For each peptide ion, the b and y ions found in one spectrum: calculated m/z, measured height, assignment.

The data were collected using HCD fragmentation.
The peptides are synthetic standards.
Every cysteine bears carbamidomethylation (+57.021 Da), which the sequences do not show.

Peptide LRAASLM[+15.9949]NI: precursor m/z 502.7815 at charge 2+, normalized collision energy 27
(132.102,110) <y1>
(246.145,360) <y2>
(270.192,50) <b2>
(306.695,50) <b6++>
(341.230,20) <b3>
(380.213,330) <b7++>
(393.180,100) <y3>
(412.267,140) <b4>
(437.234,100) <b8++>
(446.239,20) <y8++>
(499.299,140) <b5>
(506.264,10) <y4>
(612.383,730) <b6>
(759.418,1000) <b7>
(873.461,340) <b8>
(891.472,200) <y8>

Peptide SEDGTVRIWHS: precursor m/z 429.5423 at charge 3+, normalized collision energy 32
(106.050,216) <y1>
(217.082,905) <b2>
(243.109,1000) <y2>
(399.224,149) <y6++>
(429.188,176) <y3>
(449.748,149) <y7++>
(478.259,567) <y8++>
(535.773,838) <y9++>
(542.272,108) <y4>
(591.289,257) <b10++>
(600.294,122) <y10++>
(698.373,149) <y5>
(797.442,216) <y6>
(898.489,81) <y7>
(955.511,68) <y8>
(1070.538,54) <y9>

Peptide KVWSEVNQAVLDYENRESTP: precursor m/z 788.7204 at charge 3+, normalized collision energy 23
(116.071,920) <y1>
(217.118,210) <y2>
(304.150,20) <y3>
(414.250,40) <b3>
(422.222,40) <b7++>
(486.251,220) <b8++>
(521.769,420) <b9++>
(571.304,260) <b10++>
(589.294,20) <y5>
(612.281,30) <y10++>
(627.846,110) <b11++>
(630.325,50) <b5>
(661.815,20) <y11++>
(685.359,100) <b12++>
(703.337,80) <y6>
(729.393,70) <b6>
(761.363,30) <y13++>
(766.891,50) <b13++>
(831.412,30) <b14++>
(832.380,90) <y7>
(843.436,40) <b7>
(966.484,70) <b16++>
(971.495,60) <b8>
(995.443,120) <y8>
(1031.005,190) <b17++>
(1042.532,190) <b9>
(1074.521,280) <b18++>
(1110.470,150) <y9>
(1125.045,1000) <b19++>
(1141.600,150) <b10>
(1223.554,90) <y10>
(1254.684,30) <b11>
(1369.711,30) <b12>

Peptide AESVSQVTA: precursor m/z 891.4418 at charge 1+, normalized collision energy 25
(191.103,20) <y2>
(201.087,60) <b2>
(288.119,100) <b3>
(290.171,70) <y3>
(387.187,140) <b4>
(418.230,140) <y4>
(474.219,100) <b5>
(505.262,210) <y5>
(602.278,460) <b6>
(604.330,40) <y6>
(691.362,70) <y7>
(701.346,1000) <b7>
(802.394,260) <b8>